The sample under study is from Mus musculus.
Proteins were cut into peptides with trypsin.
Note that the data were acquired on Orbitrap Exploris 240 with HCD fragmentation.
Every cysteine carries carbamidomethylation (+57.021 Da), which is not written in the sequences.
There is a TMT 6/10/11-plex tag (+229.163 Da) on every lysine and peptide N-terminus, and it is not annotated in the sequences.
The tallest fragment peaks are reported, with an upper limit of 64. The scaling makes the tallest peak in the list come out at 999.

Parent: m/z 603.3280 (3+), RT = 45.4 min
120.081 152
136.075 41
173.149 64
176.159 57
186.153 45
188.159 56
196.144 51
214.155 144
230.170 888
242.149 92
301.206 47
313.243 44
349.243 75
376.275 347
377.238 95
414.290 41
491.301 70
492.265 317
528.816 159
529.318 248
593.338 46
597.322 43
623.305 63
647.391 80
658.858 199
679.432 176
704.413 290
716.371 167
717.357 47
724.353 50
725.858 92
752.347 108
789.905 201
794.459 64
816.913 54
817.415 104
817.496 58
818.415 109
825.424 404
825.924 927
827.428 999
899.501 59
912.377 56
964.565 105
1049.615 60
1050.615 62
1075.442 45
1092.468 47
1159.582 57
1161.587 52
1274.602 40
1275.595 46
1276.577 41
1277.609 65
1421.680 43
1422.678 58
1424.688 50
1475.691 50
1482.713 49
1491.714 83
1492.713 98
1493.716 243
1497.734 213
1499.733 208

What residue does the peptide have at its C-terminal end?
Lysine, i.e. K.

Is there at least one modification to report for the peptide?
The answer is no.

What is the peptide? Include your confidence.
FDMECYKK
P(correct): 0.99

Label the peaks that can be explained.
120.081 imm(F) | 136.075 imm(Y) | 230.170 tag ion | 349.243 a1 | 376.275 y1 | 377.238 b1 | 492.265 b2 | 528.816 y4^2 | 593.338 y5^2 | 597.322 p-H2O^3 | 623.305 b3 | 658.858 y6^2 | 716.371 y7^2 | 724.353 a4 | 752.347 b4 | 912.377 b5 | 1075.442 b6